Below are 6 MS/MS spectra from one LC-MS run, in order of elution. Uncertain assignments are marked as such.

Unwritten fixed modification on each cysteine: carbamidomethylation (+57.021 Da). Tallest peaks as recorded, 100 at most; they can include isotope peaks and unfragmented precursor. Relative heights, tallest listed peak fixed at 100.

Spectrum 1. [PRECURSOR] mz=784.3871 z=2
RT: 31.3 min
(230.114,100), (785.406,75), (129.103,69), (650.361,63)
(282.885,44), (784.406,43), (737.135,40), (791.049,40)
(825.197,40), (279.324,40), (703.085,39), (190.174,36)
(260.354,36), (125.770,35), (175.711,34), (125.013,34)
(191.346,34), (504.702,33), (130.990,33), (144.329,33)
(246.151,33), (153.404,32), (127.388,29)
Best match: no peptide assigned
Observed mass: 1566.760 Da

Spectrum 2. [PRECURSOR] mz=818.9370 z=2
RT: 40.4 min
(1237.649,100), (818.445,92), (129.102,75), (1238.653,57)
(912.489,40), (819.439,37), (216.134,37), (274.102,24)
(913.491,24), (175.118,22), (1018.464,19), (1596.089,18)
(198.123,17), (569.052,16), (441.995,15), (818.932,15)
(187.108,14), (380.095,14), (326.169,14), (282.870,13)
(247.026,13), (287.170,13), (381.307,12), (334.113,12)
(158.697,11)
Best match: no confident match
Observed mass: 1635.859 Da

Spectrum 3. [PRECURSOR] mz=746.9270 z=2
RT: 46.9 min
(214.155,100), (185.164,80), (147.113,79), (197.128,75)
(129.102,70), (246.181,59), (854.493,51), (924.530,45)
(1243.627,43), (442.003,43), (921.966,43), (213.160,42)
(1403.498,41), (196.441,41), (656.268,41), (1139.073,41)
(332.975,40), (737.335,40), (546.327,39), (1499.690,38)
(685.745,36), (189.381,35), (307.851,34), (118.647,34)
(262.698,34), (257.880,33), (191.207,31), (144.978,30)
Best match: not identified
Observed mass: 1491.839 Da

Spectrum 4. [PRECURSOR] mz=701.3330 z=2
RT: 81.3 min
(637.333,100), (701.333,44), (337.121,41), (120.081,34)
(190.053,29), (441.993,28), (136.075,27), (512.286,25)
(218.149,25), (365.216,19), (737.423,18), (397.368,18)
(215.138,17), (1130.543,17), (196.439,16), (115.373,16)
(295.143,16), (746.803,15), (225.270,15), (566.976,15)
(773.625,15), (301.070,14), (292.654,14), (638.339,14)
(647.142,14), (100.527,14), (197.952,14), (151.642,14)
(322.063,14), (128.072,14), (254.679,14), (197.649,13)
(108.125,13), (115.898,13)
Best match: not identified
Observed mass: 1400.651 Da

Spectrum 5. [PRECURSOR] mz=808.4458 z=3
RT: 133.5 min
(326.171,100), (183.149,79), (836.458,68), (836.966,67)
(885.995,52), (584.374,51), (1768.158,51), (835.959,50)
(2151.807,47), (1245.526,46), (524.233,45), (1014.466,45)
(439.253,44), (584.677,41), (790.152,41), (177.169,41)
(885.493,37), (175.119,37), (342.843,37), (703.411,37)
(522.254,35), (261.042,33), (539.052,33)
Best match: unidentified
Observed mass: 2422.316 Da

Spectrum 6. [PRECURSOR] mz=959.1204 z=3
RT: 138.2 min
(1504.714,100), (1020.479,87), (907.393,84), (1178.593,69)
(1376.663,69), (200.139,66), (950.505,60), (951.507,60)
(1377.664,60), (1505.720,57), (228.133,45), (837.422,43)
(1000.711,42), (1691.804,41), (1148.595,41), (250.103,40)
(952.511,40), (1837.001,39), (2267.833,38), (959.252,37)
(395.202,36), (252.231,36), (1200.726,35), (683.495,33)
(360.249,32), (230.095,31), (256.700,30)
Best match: not identified
Observed mass: 2874.339 Da

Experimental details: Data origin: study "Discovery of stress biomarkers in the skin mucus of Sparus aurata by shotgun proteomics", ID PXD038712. The material is from Sparus aurata. Sample conditions: material: skin mucus; treatment: hypoxia. The sample was digested using trypsin. Instrument of acquisition: Q Exactive.